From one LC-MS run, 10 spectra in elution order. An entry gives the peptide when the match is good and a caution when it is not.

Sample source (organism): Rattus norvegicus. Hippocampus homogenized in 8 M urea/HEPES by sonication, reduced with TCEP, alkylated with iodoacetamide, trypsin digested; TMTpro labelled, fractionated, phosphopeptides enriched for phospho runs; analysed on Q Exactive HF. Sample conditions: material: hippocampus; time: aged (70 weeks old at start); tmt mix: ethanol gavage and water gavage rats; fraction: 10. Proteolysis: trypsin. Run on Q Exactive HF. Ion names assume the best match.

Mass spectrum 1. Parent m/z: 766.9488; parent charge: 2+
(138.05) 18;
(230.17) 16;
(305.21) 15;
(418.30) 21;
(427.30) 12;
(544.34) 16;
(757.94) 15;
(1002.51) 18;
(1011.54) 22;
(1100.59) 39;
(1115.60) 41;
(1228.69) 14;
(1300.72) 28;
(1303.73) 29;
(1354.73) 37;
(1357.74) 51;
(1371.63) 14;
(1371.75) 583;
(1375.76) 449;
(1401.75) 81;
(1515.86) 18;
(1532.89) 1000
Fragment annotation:
1002.51: y(7)
1115.60: y(8) +L
418.30: b(1) +(tmtpro)-I
1011.54: b(7)
757.94: precursor-H2O^2
1532.89: precursor
305.21: cleaved tag
Best candidate: (tmtpro)-ILSANGEAK(tmtpro), carrying a sodium ion in place of a proton (+21.982 Da) at an undetermined site, 0.40 / none of these, 0.60

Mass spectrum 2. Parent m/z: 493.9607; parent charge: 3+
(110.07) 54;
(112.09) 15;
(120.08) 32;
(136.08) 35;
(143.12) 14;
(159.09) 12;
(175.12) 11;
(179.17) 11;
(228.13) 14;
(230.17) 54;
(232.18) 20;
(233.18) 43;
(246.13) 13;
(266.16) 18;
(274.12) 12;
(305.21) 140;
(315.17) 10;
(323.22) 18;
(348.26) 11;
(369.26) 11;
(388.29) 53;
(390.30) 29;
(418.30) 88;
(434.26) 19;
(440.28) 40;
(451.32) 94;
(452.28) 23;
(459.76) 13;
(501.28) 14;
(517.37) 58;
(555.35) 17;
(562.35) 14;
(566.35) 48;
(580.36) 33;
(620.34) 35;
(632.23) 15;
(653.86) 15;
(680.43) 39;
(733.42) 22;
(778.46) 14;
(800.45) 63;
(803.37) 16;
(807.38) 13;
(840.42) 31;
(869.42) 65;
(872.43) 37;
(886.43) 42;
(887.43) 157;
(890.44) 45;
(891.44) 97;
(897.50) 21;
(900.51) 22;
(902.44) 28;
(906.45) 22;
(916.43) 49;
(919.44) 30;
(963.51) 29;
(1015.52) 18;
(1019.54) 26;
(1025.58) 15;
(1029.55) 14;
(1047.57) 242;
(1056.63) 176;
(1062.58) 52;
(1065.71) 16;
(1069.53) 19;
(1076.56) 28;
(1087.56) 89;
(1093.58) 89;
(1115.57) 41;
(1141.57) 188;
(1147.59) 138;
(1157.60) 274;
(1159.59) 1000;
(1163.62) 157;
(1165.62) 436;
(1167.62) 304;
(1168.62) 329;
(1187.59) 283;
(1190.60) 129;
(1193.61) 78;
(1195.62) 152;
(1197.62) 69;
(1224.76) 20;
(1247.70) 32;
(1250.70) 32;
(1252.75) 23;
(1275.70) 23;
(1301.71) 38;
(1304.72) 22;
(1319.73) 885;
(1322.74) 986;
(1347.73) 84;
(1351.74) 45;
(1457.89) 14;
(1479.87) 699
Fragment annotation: none
Best candidate: unassigned

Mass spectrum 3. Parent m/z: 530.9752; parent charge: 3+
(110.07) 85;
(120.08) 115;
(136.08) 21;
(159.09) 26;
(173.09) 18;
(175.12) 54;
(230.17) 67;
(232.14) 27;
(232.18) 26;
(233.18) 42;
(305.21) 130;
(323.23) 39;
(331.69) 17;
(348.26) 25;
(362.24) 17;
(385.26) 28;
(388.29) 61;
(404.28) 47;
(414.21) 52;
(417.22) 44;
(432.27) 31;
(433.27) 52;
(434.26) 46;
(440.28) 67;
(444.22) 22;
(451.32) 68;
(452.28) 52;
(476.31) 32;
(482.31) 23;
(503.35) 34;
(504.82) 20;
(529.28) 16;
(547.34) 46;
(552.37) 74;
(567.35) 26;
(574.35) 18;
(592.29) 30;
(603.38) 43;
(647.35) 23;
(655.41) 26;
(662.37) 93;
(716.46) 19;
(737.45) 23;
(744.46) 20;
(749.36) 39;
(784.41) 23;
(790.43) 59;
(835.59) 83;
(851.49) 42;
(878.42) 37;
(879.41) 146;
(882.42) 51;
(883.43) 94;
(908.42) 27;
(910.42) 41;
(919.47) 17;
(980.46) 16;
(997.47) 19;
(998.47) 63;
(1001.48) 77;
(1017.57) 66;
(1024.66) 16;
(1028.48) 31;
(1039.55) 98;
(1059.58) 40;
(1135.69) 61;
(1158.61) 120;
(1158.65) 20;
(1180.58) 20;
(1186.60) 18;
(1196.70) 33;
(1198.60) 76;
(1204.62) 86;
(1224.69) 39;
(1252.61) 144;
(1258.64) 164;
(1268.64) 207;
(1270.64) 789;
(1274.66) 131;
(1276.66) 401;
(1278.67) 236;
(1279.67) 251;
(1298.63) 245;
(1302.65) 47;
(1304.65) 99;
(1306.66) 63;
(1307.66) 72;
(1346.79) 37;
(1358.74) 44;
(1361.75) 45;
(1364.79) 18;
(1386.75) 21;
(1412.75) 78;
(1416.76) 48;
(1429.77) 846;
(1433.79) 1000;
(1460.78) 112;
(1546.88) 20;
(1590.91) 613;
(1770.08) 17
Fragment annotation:
451.32: y(1) +K(tmtpro)
552.37: y(2) +T
1059.58: y(6)
1158.65: y(7) +V
433.27: b(1) +(tmtpro)-Q
603.38: b(3) +VA
716.46: b(4) +L
1039.55: b(6) +WD(na)
1590.91: precursor
159.09: W immonium
305.21: cleaved tag
Best candidate: (tmtpro)-QVALWDTK(tmtpro) with a sodium ion in place of a proton (+21.982 Da); the site is not settled, 0.40 / none of these, 0.60

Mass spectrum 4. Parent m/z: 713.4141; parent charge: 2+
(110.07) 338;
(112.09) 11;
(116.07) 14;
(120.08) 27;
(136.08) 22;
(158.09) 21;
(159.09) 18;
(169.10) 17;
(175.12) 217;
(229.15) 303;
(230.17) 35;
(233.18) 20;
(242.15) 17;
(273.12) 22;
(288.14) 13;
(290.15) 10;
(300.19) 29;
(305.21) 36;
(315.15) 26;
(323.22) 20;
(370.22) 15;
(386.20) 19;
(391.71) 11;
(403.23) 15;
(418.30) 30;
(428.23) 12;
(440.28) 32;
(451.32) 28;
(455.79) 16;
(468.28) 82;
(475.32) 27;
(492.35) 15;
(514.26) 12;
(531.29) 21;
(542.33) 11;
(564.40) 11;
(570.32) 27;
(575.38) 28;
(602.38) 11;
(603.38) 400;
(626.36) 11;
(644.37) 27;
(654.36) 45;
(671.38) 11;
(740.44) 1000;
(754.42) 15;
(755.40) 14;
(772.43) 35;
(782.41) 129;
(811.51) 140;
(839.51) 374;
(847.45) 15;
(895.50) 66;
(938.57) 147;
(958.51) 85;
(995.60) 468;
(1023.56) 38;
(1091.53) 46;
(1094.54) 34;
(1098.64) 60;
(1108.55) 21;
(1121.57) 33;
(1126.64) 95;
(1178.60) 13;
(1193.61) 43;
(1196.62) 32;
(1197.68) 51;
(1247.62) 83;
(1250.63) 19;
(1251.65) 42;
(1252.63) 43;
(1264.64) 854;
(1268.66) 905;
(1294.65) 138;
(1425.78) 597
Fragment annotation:
229.15: y(2) +PL
300.19: y(3) +A
418.30: b(1) +(tmtpro)-L
475.32: b(2) +G
603.38: b(3) +Q
740.44: b(4) +H
839.51: b(5) +V
938.57: b(6) +V
995.60: b(7) +G
1126.64: b(8) +M
1197.68: b(9) +A
575.38: a(3)
811.51: a(5)
1098.64: a(8)
169.10: internal AP
288.14: internal VGM
110.07: H immonium
305.21: cleaved tag
Best candidate: (tmtpro)-LGQHVVGMAPL, 0.99
Explained intensity: 46% | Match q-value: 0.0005 | Source protein: Elongation factor Ts, mitochondrial (Tsfm, Q9QYU2) | Protein's organism: Rattus norvegicus | Stretches of unproven order: P10-L11

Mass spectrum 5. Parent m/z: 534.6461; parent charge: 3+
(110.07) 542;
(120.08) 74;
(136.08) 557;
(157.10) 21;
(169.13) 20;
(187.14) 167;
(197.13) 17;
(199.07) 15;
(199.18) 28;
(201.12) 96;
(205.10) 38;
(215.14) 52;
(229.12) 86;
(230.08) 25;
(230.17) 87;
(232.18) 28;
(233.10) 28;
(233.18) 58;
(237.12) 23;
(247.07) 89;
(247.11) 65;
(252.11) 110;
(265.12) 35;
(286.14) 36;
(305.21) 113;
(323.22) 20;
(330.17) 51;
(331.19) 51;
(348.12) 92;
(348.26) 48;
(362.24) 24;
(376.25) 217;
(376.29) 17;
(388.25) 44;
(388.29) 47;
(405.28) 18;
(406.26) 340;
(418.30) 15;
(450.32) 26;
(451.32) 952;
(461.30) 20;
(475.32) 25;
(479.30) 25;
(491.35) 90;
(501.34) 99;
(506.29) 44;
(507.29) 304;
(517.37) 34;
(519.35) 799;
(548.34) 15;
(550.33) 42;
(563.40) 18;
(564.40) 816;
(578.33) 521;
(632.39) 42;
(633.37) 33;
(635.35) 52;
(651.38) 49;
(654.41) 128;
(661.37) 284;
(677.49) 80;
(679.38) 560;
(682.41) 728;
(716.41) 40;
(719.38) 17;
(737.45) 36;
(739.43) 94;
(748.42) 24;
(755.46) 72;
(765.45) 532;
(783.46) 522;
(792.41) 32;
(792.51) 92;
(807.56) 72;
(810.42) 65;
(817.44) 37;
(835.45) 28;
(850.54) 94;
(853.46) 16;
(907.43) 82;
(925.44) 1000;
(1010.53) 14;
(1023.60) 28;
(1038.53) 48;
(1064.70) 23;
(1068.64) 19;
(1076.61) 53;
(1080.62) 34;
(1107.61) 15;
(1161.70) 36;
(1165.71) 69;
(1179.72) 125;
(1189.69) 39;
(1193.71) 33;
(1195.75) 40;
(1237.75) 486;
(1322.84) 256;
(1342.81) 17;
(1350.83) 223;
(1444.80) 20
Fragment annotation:
451.32: y(1) +K(tmtpro)
564.40: y(2) +I
677.49: y(3) +I
792.51: y(4) +D
376.25: b(1) +(tmtpro)-A
507.29: b(2) +M
578.33: b(3) +A
679.38: b(4) +T
810.42: b(5) +M
925.44: b(6) +D
1038.53: b(7) +I
388.25: y(4)-NH3^2
661.37: b(4)-H2O
792.41: b(5)-H2O
907.43: b(6)-H2O
348.26: a(1)
479.30: a(2)
550.33: a(3)
651.38: a(4)
1010.53: a(7)
348.12: internal TMD
305.21: cleaved tag
Best candidate: (tmtpro)-AMATMDIIK(tmtpro), 0.99
Explained intensity: 40% | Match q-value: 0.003 | Source protein: Succinate--CoA ligase [ADP-forming] subunit beta, mitochondrial (Sucla2, A0A8I6A1U8) | Protein's organism: Rattus norvegicus | Stretches of unproven order: none

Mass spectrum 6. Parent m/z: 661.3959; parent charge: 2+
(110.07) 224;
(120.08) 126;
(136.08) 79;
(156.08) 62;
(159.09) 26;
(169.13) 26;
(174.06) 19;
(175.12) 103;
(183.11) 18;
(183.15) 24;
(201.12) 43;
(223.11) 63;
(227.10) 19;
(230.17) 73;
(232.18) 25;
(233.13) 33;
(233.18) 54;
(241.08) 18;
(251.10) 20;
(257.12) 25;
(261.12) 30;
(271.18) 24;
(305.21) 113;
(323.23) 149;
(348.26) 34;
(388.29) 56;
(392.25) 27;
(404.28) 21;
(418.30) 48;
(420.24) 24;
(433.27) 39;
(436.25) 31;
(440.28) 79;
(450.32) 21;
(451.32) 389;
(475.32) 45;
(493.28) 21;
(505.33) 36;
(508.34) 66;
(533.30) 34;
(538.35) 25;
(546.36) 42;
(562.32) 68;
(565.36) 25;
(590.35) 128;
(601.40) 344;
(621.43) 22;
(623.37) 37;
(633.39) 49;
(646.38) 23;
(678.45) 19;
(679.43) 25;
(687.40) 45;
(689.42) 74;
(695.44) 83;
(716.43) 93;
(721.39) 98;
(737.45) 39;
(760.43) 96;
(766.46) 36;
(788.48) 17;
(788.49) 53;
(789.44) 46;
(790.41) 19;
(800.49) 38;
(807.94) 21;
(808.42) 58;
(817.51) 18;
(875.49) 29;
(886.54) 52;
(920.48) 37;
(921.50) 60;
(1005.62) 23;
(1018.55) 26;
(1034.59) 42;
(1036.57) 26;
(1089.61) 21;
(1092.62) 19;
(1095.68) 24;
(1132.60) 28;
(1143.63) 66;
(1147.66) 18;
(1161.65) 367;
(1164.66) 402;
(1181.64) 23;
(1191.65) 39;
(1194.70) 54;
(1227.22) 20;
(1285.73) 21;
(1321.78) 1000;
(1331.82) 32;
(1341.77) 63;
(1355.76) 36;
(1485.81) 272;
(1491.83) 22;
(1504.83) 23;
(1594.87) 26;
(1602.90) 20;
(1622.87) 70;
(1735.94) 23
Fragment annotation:
175.12: y(1) +R
601.40: y(5)
716.43: y(6) +N(deam)
886.54: y(8) +GI
436.25: b(1) +(tmtpro)-M
493.28: b(2) +G
721.39: b(4) +IN(deam)
808.42: b(5) +S
921.50: b(6) +I
1034.59: b(7) +L
271.18: y(2)-NH3
790.41: b(5)-H2O
1321.78: precursor
305.21: cleaved tag
Best candidate: (tmtpro)-MGIN(deam)SILLR, 0.90
Explained intensity: 29% | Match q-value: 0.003 | Source protein: Novel acetylcholine receptor chaperone (Tmem35a, Q6JAM9) | Protein's organism: Rattus norvegicus | Stretches of unproven order: none

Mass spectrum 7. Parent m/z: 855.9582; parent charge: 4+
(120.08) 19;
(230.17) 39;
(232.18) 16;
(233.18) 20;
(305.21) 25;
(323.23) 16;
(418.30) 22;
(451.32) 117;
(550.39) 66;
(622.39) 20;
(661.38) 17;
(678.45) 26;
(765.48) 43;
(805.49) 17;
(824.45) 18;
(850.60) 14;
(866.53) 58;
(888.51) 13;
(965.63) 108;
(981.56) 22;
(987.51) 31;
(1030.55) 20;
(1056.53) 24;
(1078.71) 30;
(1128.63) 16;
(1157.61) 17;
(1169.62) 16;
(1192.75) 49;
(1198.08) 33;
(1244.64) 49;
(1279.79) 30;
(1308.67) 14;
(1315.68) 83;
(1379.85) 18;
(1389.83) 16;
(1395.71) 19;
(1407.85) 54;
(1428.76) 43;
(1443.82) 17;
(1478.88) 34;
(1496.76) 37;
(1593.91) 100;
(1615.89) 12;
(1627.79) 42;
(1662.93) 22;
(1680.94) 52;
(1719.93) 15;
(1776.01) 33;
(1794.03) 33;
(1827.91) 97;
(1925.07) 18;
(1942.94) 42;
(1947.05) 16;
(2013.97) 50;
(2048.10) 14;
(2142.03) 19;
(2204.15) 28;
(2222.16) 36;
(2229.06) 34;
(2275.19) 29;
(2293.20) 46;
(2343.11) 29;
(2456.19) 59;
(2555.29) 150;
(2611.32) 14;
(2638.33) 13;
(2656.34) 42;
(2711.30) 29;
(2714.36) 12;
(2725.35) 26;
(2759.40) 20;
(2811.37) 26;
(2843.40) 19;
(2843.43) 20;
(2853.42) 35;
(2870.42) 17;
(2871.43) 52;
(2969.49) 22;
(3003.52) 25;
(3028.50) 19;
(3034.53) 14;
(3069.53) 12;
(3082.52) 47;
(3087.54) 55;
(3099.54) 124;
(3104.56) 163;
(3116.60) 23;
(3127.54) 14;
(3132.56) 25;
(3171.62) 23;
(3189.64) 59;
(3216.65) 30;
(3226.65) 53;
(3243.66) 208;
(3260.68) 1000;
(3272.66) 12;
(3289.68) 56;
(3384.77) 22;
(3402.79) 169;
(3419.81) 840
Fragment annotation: none
Best candidate: no reliable match

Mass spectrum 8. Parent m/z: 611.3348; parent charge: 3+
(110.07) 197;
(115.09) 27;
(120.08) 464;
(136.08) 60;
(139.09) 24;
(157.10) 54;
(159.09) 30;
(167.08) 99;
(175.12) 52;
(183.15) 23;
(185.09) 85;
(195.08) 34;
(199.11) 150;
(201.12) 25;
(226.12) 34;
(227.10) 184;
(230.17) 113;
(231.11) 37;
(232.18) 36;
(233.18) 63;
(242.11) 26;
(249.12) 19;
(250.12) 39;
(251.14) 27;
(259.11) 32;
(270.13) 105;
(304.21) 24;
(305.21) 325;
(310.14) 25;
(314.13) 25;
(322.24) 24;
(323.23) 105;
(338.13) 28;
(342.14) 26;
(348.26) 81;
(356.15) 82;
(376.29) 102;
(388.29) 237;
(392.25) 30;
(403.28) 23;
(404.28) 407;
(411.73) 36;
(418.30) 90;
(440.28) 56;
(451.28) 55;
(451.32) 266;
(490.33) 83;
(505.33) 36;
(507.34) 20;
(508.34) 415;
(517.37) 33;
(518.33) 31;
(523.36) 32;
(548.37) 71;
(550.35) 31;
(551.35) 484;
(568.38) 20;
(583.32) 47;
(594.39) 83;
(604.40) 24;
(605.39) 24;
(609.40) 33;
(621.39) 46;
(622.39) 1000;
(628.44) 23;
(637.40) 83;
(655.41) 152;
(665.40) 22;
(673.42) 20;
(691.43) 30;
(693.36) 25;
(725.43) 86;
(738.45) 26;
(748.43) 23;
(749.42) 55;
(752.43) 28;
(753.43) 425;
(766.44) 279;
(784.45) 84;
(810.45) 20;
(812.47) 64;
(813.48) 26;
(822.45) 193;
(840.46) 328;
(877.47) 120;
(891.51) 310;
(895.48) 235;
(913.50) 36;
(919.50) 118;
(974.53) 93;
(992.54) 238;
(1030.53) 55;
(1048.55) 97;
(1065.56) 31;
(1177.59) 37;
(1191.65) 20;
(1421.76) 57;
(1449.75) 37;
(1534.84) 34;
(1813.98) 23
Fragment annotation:
451.32: y(1) +K(tmtpro)
508.34: y(2) +G
655.41: y(3) +F
784.45: y(4) +E
895.48: y(5) +E(-h2o)
992.54: y(6) +P
404.28: b(1) +(tmtpro)-V
551.35: b(2) +F
622.39: b(3) +A
753.43: b(4) +M
840.46: b(5) +S
1048.55: b(7) +PE(-h2o)
1177.59: b(8) +E
490.33: y(2)-H2O
637.40: y(3)-H2O
766.44: y(4)-H2O
877.47: y(5)-H2O
974.53: y(6)-H2O
822.45: b(5)-H2O
919.50: b(6)-H2O
1030.53: b(7)-H2O
376.29: a(1)
523.36: a(2)
594.39: a(3)
725.43: a(4)
812.47: a(5)
157.10: internal SP-CO
167.08: internal SP-H2O
185.09: internal SP
338.13: internal PE(-h2o)E
120.08: F immonium
305.21: cleaved tag
Best candidate: (tmtpro)-VFAMSPE(-h2o)EFGK(tmtpro), 0.70 / (tmtpro)-VFAMSPEE(-h2o)FGK(tmtpro), 0.20
Source protein: Dematin actin binding protein (Dmtn, A0A8I6AT61) | Protein's organism: Rattus norvegicus

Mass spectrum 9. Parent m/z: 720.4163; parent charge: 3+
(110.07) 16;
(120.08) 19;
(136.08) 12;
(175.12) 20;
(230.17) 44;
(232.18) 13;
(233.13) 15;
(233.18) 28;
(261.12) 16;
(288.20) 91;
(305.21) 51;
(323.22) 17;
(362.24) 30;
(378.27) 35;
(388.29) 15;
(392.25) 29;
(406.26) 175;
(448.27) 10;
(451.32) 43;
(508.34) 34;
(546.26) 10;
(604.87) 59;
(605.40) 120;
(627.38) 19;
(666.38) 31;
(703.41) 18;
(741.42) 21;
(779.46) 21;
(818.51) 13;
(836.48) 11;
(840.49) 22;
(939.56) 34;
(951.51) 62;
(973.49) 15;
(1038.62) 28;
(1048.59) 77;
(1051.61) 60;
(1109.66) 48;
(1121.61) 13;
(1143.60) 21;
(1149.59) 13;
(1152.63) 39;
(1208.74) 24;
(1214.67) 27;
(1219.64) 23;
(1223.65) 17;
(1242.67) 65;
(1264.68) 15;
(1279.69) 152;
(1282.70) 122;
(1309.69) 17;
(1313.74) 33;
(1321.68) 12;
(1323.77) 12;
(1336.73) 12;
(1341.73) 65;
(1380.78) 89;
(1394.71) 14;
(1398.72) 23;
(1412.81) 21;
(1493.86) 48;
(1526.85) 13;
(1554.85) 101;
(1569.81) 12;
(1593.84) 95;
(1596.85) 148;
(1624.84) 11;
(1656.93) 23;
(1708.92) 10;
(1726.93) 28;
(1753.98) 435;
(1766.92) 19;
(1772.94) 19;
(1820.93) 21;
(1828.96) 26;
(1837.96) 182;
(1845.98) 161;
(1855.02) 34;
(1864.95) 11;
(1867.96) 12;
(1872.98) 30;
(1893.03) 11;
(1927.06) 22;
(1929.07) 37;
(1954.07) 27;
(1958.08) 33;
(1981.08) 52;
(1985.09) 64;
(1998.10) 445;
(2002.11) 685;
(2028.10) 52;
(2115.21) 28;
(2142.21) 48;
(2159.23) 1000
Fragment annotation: none
Best candidate: no confident match

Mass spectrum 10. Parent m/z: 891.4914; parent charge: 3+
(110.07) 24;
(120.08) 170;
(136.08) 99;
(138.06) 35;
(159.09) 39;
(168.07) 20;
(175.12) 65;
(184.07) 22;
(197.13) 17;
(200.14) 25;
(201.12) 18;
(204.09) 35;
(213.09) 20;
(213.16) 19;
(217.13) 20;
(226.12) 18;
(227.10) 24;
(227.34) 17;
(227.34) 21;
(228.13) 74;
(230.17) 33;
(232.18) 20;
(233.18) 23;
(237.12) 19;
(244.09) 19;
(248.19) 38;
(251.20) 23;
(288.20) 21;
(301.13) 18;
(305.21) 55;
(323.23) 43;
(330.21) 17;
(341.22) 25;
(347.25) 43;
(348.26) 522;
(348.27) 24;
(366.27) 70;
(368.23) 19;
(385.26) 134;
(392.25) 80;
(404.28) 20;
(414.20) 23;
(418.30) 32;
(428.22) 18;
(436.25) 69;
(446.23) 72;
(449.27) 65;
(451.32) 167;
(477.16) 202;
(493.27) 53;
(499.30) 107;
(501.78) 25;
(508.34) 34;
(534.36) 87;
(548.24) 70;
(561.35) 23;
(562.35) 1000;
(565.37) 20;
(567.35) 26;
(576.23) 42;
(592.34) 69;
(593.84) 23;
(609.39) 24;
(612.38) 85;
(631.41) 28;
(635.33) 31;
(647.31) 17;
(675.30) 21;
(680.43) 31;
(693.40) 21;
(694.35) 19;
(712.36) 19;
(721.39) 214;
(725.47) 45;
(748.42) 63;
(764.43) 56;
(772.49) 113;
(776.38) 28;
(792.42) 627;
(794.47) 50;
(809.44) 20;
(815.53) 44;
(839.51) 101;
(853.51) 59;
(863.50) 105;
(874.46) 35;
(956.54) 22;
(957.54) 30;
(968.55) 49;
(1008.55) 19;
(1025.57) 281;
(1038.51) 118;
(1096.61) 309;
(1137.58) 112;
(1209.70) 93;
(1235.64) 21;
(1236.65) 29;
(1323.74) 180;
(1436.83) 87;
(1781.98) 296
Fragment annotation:
175.12: y(1) +R
288.20: y(2) +L
385.26: y(3) +P
499.30: y(4) +N
612.38: y(5) +L
725.47: y(6) +I
839.51: y(7) +N
968.55: y(8) +E
1025.57: y(9) +G
1096.61: y(10) +A
1209.70: y(11) +L
1323.74: y(12) +N
1436.83: y(13) +I
392.25: b(1) +(tmtpro)-S
449.27: b(2) +G
562.35: b(3) +L
772.49: b(5) +PL
1038.51: b(7) +C(triox)D
1137.58: b(8) +V
1236.65: b(9) +V
368.23: y(3)-NH3
1008.55: y(9)-NH3
534.36: a(3)
200.14: internal IN-CO
213.16: internal VI
228.13: internal IN
244.09: internal EN
341.22: internal INL
414.20: internal GENI
477.16: internal PLC(triox)D
576.23: internal PLC(triox)DV
675.30: internal PLC(triox)DVV
305.21: cleaved tag
Best candidate: (tmtpro)-SGLPLC(triox)DVVINLAGENILNPLR, 0.90
Explained intensity: 48% | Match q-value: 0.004 | Stretches of unproven order: P4-L5, C6-D7